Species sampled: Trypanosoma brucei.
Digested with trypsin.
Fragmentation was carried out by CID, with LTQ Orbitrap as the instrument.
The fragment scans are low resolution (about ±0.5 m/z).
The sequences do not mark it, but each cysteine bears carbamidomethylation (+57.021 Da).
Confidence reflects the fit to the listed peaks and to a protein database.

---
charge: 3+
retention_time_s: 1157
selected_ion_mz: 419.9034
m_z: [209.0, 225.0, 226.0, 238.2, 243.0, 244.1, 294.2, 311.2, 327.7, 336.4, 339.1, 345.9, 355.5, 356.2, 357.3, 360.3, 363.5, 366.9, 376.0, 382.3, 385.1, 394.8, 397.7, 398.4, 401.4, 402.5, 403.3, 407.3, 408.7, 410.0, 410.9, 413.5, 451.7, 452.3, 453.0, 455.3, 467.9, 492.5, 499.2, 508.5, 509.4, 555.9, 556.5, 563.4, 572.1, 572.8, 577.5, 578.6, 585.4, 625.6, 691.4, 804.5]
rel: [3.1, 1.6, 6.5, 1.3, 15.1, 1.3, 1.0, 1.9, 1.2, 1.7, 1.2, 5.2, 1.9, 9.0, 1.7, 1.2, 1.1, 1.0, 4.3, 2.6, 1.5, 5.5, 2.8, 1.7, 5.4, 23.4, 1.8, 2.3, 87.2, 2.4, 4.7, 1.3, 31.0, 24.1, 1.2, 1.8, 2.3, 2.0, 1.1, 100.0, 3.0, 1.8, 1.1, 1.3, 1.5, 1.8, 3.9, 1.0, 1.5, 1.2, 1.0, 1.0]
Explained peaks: [(345.9, "y6^2+"), (402.5, "y7^2+ +I"), (451.7, "y8^2+ +V"), (508.5, "y9^2+ +I"), (243.0, "b2 +NQ"), (356.2, "b3 +I"), (226.0, "b2-17"), (357.3, "b3 13C")]
Ranking:
- NQIVITNDKGR (firm)
Molecular formula: C52H92N18O18
Calculated monoisotopic mass: 1256.6837 Da
Explained intensity: 50%
Backbone bonds with an ion: 4 of 10
Observed mass: 1256.688 Da